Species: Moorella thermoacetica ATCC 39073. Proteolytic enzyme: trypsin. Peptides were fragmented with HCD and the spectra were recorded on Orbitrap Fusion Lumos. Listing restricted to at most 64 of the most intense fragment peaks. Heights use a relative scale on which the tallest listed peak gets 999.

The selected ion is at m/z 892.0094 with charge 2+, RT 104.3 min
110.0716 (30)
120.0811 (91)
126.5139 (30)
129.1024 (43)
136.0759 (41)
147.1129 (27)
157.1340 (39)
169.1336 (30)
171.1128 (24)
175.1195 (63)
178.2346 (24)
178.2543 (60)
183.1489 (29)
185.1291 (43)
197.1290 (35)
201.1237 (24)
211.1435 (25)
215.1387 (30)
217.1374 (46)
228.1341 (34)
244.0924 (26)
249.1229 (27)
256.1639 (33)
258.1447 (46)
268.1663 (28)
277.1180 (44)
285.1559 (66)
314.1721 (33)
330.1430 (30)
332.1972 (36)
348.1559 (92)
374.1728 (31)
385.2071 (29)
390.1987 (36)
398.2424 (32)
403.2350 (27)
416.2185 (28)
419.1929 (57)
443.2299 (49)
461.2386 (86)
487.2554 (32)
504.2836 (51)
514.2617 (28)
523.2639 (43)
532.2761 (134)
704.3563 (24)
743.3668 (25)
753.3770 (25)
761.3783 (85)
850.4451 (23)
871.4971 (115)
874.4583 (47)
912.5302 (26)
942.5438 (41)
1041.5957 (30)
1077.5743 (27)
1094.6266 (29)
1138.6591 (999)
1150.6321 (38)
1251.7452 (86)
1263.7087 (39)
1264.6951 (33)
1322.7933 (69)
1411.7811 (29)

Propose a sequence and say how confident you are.
EFALAIPVAPGLTNTLR
Certainty: 99%
Alternatives: nothing close

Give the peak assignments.
y1 175.1195; y8 871.4971; y9 942.5438; y10 1041.5957; y11 1138.6591; y12 1251.7452; y13 1322.7933; b2 277.1180; b3 348.1559; b4 461.2386; b5 532.2761; b9 912.5302; b3-H2O 330.1430; b4-H2O 443.2299; b5-H2O 514.2617; a2 249.1229; a5 504.2836; internal-AL-CO 157.1340; internal-PV-CO 169.1336; internal-VA 171.1128; internal-IP-CO 183.1489; internal-AL 185.1291; internal-PV 197.1290; internal-IP 211.1435; internal-LT 215.1387; internal-ALA 256.1639; internal-PVA 268.1663; internal-FAL 332.1972; internal-FALA 403.2350; immonium F 120.0811

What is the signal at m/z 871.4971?
The ion y8 gives the peak at m/z 871.4971; it corresponds to the last 8 residues (PGLTNTLR), charge 1+.

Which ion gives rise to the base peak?
Peak at m/z 1138.6591, assigned y11: the last 11 residues (PVAPGLTNTLR), charge 1+.

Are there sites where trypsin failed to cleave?
No missed cleavages.

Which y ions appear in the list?
y1, y8, y9, y10, y11, y12 and y13.